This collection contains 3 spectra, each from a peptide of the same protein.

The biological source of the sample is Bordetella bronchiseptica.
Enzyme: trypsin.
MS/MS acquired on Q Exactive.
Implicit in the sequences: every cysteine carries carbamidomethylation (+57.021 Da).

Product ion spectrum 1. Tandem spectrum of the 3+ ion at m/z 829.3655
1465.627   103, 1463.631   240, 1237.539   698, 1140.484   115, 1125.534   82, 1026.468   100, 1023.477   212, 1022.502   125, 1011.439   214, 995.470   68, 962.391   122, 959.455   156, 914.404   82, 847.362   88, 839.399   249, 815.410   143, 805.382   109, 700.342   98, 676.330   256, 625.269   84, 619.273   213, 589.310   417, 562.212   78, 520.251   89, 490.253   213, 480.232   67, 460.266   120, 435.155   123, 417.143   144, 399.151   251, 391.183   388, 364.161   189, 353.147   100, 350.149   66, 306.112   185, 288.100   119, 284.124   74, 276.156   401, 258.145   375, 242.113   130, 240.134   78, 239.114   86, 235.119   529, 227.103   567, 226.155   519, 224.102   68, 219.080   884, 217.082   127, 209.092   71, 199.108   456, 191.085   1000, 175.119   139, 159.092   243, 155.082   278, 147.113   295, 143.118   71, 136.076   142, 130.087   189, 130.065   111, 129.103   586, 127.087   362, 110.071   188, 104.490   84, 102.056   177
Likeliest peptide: M[Oxidation]ASEPKPHEPEPEGDYWVDEK 99%
Explained peaks: y1 at 147.113, y2 at 276.156, y3 at 391.183, y4 at 490.253, y5 at 676.330, y6 at 839.399, y8 at 1011.439, y9 at 1140.484, y10 at 1237.539, y10++ at 619.273, y12 at 1463.631, y17++ at 1026.468, b2 at 219.080, b3 at 306.112, b4 at 435.155, y1-H2O at 129.103, y1-NH3 at 130.087, y2-H2O at 258.145, b2-CH4SO at 155.082, b3-CH4SO at 242.113, b3-H2O at 288.100, b4-H2O at 417.143, b9-CH4SO at 959.455, a2 at 191.085, internal-EP-CO at 199.108, internal-EP-H2O at 209.092, internal-SE at 217.082, internal-PK at 226.155, internal-EP at 227.103, internal-PH at 235.119, internal-PEG at 284.124, internal-YW at 350.149, internal-PHE at 364.161, internal-PEGD at 399.151, internal-PKPH at 460.266, internal-PEGDY at 562.212, internal-PKPHE at 589.310, imm(E) at 102.056, imm(H) at 110.071, imm(Y) at 136.076, imm(W) at 159.092

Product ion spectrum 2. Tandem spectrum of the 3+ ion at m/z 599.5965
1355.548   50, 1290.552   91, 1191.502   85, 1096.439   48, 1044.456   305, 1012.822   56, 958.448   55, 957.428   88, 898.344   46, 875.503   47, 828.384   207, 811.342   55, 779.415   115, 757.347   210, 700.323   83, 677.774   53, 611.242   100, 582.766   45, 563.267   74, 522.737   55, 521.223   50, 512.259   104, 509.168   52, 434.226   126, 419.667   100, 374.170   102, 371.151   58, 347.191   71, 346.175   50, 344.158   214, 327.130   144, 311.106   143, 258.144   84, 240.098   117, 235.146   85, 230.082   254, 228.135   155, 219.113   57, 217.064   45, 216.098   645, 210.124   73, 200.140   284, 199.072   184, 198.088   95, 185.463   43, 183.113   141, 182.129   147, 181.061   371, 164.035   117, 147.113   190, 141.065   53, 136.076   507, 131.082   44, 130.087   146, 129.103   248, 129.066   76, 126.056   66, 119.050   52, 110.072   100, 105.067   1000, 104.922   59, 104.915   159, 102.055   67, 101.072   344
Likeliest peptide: SQQVYM[Oxidation]SEAGHESAEK 99%
Explained peaks: y1 at 147.113, y3 at 347.191, y4 at 434.226, y5 at 563.267, y6 at 700.323, y7 at 757.347, y8 at 828.384, y9 at 957.428, y10 at 1044.456, y10++ at 522.737, y11 at 1191.502, y12++ at 677.774, b2 at 216.098, b3 at 344.158, y1-H2O at 129.103, y1-NH3 at 130.087, y2-H2O at 258.144, y8-NH3 at 811.342, y12-CH4SO at 1290.552, b2-H2O at 198.088, b2-NH3 at 199.072, b3-NH3 at 327.130, internal-AG at 129.066, internal-QV-CO at 200.140, internal-QV at 228.135, internal-YM[Oxidation] at 311.106, imm(Q) at 101.072, imm(E) at 102.055, imm(H) at 110.072, imm(Y) at 136.076

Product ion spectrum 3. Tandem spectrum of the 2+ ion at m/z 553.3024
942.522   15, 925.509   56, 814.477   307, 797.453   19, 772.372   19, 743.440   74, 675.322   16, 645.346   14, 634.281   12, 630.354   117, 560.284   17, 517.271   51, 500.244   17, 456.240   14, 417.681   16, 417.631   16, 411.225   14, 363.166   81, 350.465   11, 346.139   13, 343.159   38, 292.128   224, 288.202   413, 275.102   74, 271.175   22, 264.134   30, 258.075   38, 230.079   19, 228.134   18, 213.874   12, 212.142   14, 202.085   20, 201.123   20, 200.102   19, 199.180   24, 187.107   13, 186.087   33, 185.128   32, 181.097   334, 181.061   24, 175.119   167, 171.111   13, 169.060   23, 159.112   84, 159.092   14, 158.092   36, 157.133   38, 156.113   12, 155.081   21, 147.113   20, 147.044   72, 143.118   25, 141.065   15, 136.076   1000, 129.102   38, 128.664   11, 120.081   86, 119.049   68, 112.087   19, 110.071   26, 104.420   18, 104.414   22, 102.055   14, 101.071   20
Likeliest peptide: YQAILNDIR 99%
Explained peaks: y1 at 175.119, y2 at 288.202, y4 at 517.271, y5 at 630.354, y6 at 743.440, y7 at 814.477, b2 at 292.128, b3 at 363.166, y1-NH3 at 158.092, y2-NH3 at 271.175, y4-NH3 at 500.244, y7-NH3 at 797.453, y8-NH3 at 925.509, b2-NH3 at 275.102, b3-NH3 at 346.139, a2 at 264.134, internal-AI-CO at 157.133, internal-AI at 185.128, internal-QA at 200.102, internal-LN at 228.134, internal-ND at 230.079, internal-LND at 343.159, imm(Q) at 101.071, imm(R-NH3) at 112.087, imm(Y) at 136.076

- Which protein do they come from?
  Protein translocase subunit SecA (secA, Q7WFT1).

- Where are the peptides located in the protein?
  MASEPKPHEPEPEGDYWVDEK (248-268), SQQVYMSEAGHESAEK (269-284), YQAILNDIR (435-443).

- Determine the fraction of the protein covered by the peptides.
  Covered residues: 46/911 (5%).